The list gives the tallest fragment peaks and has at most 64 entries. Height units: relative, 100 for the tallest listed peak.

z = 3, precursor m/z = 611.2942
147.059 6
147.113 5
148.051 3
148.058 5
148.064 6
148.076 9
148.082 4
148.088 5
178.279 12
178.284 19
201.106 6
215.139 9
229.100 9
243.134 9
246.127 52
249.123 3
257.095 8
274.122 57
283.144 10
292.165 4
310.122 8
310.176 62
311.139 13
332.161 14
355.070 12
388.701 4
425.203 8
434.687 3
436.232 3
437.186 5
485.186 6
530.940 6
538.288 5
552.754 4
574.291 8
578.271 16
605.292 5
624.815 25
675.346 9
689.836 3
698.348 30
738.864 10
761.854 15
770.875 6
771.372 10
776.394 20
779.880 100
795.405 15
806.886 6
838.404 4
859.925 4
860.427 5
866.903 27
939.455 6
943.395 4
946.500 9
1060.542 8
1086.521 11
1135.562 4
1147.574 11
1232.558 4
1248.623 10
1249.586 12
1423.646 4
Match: VC[+71.0371]YFTSNGITHIDYK (prob. 90%)
Neutral mass: 1830.861 Da
Ion assignments: 147.113 y1, 310.176 y2, 425.203 y3, 538.288 y4, 675.346 y5, 776.394 y6, 388.701 y6^2, 946.500 y8, 1060.542 y9, 1147.574 y10, 574.291 y10^2, 1248.623 y11, 624.815 y11^2, 698.348 y12^2, 779.880 y13^2, 866.903 y14^2, 578.271 y14^3, 274.122 b2, 437.186 b3, 943.395 b8, 761.854 b13^2, 292.165 y2-H2O, 689.836 y12-NH3^2, 770.875 y13-H2O^2, 771.372 y13-NH3^2, 246.127 a2, 605.292 p-H2O^3, 215.139 internal-IT, 249.123 internal-FT, 283.144 internal-YF-CO, 311.139 internal-YF, 485.186 internal-C[+71.0371]YF

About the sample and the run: The biological material was derived from Bacillus subtilis subsp. subtilis str. 168. Conditions of this sample: strain: 168; material: cells, soluble proteome; treatment: in-cell crosslinking with DSSO; extract: crosslinked peptides enriched by cation exchange and size exclusion chromatography. Protein cleavage by trypsin. MS/MS acquired on Orbitrap Fusion Lumos.